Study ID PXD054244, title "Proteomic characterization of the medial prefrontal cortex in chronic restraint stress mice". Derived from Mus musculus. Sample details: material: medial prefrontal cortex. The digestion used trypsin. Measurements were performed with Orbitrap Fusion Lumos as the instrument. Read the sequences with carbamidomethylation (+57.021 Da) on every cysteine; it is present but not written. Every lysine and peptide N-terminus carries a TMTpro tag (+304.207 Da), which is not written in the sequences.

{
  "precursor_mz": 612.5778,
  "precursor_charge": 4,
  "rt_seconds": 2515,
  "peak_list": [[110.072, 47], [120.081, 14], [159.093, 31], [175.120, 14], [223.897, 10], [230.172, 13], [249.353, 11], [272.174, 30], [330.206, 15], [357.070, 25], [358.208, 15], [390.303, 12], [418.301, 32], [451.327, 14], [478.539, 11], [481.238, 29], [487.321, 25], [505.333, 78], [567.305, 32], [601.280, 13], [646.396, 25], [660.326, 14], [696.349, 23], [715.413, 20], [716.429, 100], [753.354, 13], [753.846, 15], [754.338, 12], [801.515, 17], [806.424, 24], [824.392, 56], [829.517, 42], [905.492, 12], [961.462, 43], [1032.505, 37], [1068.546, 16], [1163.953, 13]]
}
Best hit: LSPGGLLADTWAHQEGTHPR [very strong]
Modified residues: only the fixed ones
Monoisotopic mass: 2446.2678 Da
Mass error: +5.8 ppm
Share of listed intensity explained: 65%
Bond coverage: 12 of 19
Protein match: Serine/threonine-protein kinase TBK1 (Tbk1, Q9WUN2)
Observed mass: 2446.282 Da
Annotated peaks:
ion	m/z
y1	175.120
y2	272.174
y5	567.305
y6	696.349
y8	961.462
y8 2+	481.238
y9	1032.505
y11 2+	660.326
y13 2+	753.354
b1	418.301
b2	505.333
b5	716.429
b6	829.517
y10-NH3 2+	601.280
b2-H2O	487.321
a1	390.303
imm. H	110.072
imm. W	159.093